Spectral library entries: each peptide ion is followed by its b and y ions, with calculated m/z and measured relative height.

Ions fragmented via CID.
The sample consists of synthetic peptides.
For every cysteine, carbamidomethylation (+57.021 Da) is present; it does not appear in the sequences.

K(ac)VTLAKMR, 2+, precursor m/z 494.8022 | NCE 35
175.119; 6% "y1"
242.660; 5% "b4^2+"
253.149; 2% "y4^2+"
270.181; 17% "b2"
306.159; 9% "y2"
309.691; 2% "y5^2+"
342.226; 2% "b6^2+"
360.215; 6% "y6^2+"
371.229; 12% "b3"
407.746; 6% "b7^2+"
409.749; 6% "y7^2+"
434.254; 11% "y3"
484.313; 5% "b4"
505.292; 18% "y4"
555.350; 4% "b5"
618.376; 16% "y5"
683.445; 1% "b6"
719.423; 100% "y6"
814.486; 4% "b7"
818.492; 7% "y7"

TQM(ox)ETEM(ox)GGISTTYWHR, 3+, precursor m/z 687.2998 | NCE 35
230.114; 7% "b2"
312.178; 2% "y2"
377.149; 1% "b3"
381.688; 1% "y5^2+"
432.212; 2% "y6^2+"
475.728; 3% "y7^2+"
498.257; 4% "y3"
506.192; 3% "b4"
532.270; 2% "y8^2+"
560.780; 2% "y9^2+"
589.291; 4% "y10^2+"
607.239; 1% "b5"
661.320; 9% "y4"
662.809; 4% "y11^2+"
727.330; 5% "y12^2+"
736.282; 2% "b6"
762.368; 3% "y5"
777.854; 15% "y13^2+"
842.375; 21% "y14^2+"
863.416; 3% "y6"
915.893; 100% "y15^2+"
940.339; 2% "b8"
943.390; 2% "b16^2+"
950.448; 6% "y7"
979.922; 2% "y16^2+"
997.360; 4% "b9"
1063.532; 2% "y8"
1120.553; 2% "y9"

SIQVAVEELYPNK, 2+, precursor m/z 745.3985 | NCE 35
261.156; 3% "y2"
329.182; 4% "b3"
358.208; 27% "y3"
428.250; 3% "b4"
446.724; 1% "y7^2+"
496.258; 5% "y8^2+"
499.287; 4% "b5"
521.272; 100% "y4"
531.777; 1% "y9^2+"
581.311; 3% "y10^2+"
598.356; 8% "b6"
634.356; 6% "y5"
645.340; 14% "y11^2+"
727.398; 66% "b7"
763.398; 8% "y6"
856.441; 11% "b8"
892.441; 14% "y7"
969.525; 97% "b9"
991.509; 6% "y8"
1062.547; 8% "y9"
1132.589; 41% "b10"
1161.615; 5% "y10"
1229.641; 4% "b11"
1289.674; 3% "y11"
1343.684; 5% "b12"